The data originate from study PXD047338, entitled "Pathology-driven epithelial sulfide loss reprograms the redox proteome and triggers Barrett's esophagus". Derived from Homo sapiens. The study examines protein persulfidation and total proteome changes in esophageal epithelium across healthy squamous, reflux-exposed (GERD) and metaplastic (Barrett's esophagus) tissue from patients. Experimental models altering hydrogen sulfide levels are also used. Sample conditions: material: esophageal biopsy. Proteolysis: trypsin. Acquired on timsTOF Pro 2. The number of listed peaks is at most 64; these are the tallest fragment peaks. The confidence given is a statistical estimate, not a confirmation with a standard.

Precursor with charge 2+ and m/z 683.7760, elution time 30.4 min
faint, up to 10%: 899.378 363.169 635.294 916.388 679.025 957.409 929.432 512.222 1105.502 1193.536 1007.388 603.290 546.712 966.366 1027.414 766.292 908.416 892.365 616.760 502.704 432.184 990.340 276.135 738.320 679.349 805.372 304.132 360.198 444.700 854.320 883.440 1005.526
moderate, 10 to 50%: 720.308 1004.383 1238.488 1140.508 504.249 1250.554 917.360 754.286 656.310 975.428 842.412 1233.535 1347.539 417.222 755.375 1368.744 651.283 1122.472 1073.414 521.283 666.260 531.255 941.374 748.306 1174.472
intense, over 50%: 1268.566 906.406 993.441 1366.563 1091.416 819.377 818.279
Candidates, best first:
  GAFSSVS[Phospho]M[Oxidation]SGGAGR [0.99]
Formula: C51H84N17O23PS | Error: -0.7 ppm | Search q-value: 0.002 | From protein: Keratin, type II cytoskeletal 4 (KRT4, P19013) | Position in protein: 28-41 | Species: Homo sapiens
Fragment matches: [(906.406, "y10-H3PO4"), (993.441, "y11-H3PO4"), (1091.416, "y11"), (819.377, "y9-H3PO4"), (818.279, "y8"), (720.308, "y8-H3PO4"), (1004.383, "y10"), (1238.488, "y12"), (1140.508, "y12-H3PO4"), (504.249, "y6"), (917.360, "y9"), (754.286, "y8-CH4SO"), (417.222, "y5"), (651.283, "y7"), (1073.414, "y11-H2O"), (531.255, "b6-H2O"), (363.169, "b4"), (1027.414, "y11-CH4SO"), (502.704, "y10(2+)"), (432.184, "b5-H2O"), (276.135, "b3"), (360.198, "y4")]